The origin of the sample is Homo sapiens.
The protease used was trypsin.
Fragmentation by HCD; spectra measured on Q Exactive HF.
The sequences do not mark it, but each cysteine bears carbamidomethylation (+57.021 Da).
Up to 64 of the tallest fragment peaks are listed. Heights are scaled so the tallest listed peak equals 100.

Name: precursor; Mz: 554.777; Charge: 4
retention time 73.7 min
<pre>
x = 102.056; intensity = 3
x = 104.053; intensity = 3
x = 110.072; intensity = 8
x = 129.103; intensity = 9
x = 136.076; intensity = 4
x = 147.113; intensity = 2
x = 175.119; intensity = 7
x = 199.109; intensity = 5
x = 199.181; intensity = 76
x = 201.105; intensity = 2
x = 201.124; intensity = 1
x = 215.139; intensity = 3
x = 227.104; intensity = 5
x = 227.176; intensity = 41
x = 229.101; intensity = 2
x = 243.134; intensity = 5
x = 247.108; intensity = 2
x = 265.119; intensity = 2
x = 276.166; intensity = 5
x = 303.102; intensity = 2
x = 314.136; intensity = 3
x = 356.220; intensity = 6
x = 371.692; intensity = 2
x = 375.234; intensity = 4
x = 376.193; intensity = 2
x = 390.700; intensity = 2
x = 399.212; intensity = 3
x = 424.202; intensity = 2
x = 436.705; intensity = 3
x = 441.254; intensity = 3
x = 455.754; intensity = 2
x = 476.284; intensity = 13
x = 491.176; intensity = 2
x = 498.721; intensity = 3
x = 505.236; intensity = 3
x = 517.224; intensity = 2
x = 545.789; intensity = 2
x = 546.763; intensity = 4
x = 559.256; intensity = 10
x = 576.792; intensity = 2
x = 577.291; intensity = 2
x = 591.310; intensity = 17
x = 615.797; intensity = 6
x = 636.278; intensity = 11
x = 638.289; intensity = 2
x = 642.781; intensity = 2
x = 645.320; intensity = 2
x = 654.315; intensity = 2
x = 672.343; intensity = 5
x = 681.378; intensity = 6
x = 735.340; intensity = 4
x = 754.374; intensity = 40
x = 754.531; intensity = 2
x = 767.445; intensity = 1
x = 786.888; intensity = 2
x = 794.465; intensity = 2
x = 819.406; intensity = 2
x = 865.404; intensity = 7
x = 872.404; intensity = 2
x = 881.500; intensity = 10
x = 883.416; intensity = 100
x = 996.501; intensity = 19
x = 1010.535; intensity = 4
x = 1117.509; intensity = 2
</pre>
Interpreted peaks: 102.056 is Imm-E, 104.053 is Imm-M, 110.072 is Imm-H, 175.119 is y1, 199.109 is b2-NH3, 371.692 is b7^2+, 376.193 is y4, 436.705 is y8^2+, 505.236 is y5, 559.256 is y11^2+, 615.797 is y12^2+, 636.278 is y6, 645.320 is b6, 672.343 is y13^2+, 735.340 is y7, 872.404 is y8, 1117.509 is y11
Plausible peptides:
1. KSADKDPMLLSGTHVMEGSGR, probability 90%
Explained intensity: 15%
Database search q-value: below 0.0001
Species: Homo sapiens
Order taken from the database: K1-D6, S11-T13, G18-G20
Likely also present: LLEYDTVTR, charge 2, m/z 555.30; its peaks: 227.176 is b2, 276.166 is y2, 356.220 is b3, 375.234 is y3, 476.284 is y4, 591.310 is y5, 754.374 is y6, 883.416 is y7, 996.501 is y8